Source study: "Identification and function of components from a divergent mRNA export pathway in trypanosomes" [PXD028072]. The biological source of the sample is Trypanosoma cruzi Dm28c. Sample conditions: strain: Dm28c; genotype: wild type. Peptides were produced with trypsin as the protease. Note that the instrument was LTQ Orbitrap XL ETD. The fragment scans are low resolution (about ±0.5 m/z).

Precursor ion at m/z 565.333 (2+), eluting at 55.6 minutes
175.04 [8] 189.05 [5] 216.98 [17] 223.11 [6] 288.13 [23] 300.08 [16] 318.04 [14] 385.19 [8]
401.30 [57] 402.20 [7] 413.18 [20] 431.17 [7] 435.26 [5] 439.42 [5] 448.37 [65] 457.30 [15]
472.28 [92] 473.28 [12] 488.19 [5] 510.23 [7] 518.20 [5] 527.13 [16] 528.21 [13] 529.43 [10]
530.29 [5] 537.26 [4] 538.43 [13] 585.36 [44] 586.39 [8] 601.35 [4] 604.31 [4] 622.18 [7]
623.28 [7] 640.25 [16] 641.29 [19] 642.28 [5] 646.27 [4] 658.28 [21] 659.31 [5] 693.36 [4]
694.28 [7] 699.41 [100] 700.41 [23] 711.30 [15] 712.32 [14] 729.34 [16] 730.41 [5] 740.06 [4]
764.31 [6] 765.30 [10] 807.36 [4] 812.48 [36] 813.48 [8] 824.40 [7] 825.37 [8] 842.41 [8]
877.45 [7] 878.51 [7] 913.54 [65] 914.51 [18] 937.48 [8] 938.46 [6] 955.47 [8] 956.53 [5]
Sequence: SETLNLALLR
Confidence: 0.99
Elemental formula: C49H88N14O16; Theoretical neutral mass: 1128.6503 Da; Explained intensity: 82%; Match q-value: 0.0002; Protein: Uncharacterized protein (TCDM_05339, V5AZ24); Position in protein: 19-28
Peak annotations:
y6: 699.41
y4: 472.28
y8-18^2: 448.37
y8: 913.54
y3: 401.30
y5: 585.36
y7: 812.48
y2: 288.13
y6 M+1: 700.41
b6: 658.28
b4-18: 413.18
b6-17: 641.29
y8 M+1: 914.51
b2: 216.98
b3-18: 300.08
b6-18: 640.25
b7: 729.34
b5-18: 527.13
b7-18: 711.30
y8^2: 457.30
b3: 318.04
y4 M+1: 473.28
b8-17: 825.37
b9: 955.47
y1: 175.04
y7 M+1: 813.48
b9-18: 937.48
b8: 842.41
y5 M+1: 586.39
b8-18: 824.40
b4: 431.17
y3 M+1: 402.20
b9 M+1: 956.53
a2: 189.05
b6-17 M+1: 642.28
b6 M+1: 659.31
b7 M+1: 730.41